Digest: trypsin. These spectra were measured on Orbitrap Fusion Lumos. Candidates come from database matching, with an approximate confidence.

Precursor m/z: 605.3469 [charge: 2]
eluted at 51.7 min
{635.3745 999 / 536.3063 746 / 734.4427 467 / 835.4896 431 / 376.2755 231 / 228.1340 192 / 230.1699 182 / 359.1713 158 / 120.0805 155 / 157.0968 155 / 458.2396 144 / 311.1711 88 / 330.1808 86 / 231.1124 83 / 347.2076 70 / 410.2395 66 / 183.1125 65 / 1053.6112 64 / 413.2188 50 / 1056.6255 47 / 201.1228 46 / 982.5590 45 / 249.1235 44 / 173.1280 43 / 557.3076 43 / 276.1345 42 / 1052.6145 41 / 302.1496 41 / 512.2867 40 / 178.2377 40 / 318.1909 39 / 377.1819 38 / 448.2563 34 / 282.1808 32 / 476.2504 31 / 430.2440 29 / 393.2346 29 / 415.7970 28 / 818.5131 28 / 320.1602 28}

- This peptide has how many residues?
  Number of residues: 9.

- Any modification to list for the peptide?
  Yes, the peptide bears carbamidomethylation on C8 and a TMT 6/10/11-plex tag on K9.

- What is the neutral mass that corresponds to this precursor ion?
  1208.679 Da. Working: subtract the proton mass 1.00728 from the m/z, then multiply by 2.

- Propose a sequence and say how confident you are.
  VGAFTVVC(cam)K(tmt) 99%

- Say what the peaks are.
  376.2755 y1 +K(tmt), 536.3063 y2 +C(cam), 635.3745 y3 +V, 734.4427 y4 +V, 835.4896 y5 +T, 982.5590 y6 +F, 157.0968 b2 +VG, 228.1340 b3 +A, 476.2504 b5 +FT, 458.2396 b5-H2O, 557.3076 b6-H2O, 448.2563 a5, 173.1280 internal-TV-CO, 183.1125 internal-TV-H2O, 201.1228 internal-TV, 231.1124 internal-FT-H2O, 249.1235 internal-FT, 276.1345 internal-GAF, 302.1496 internal-AFT-H2O, 320.1602 internal-AFT, 377.1819 internal-GAFT, 120.0805 immonium F, 230.1699 cleaved tag

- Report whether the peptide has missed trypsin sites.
  No, none.

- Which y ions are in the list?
  y1, y2, y3, y4, y5 and y6.

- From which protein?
  Aspartate aminotransferase (GOT2, A0ABI7W0V2), residues 245 to 253.